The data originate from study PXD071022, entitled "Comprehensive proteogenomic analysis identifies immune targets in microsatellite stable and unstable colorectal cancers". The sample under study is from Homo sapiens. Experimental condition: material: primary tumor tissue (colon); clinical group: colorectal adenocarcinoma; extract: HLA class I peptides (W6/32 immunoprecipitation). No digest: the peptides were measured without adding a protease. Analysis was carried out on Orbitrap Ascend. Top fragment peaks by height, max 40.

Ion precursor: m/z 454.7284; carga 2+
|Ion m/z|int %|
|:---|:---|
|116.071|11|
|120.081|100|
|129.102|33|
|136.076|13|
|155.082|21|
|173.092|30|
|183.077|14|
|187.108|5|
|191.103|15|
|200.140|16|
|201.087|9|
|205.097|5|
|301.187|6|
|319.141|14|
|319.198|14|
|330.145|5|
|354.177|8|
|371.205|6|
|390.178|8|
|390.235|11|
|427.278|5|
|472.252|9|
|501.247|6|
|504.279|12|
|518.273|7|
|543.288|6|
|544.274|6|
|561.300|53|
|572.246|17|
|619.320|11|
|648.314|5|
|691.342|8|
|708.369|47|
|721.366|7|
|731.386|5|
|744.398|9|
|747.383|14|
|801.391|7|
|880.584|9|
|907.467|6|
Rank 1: EAFGNAKTA, probability 99%
PTMs: none | Calculated monoisotopic mass: 907.4399 Da | Share of listed intensity explained: 70% | Cleavages seen: 6 of 8 | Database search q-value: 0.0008
Assignments: immonium F = 120.081, y6+ = 561.300, y7+ = 708.369, a2+ = 173.092, b6-H2O+ = 572.246, AK internal = 200.140, y2+ = 191.103, y3+ = 319.198, FGN internal = 319.141, b2-H2O+ = 183.077, y5+ = 504.279, y4+ = 390.235, b2+ = 201.087, y7-NH3+ = 691.342, AFGN internal = 390.178, b8-H2O+ = 801.391, y3-H2O+ = 301.187, y6-H2O+ = 543.288, GNAK internal = 371.205, y6-NH3+ = 544.274, FG internal = 205.097, b3-H2O+ = 330.145, y4-NH3++ = 187.108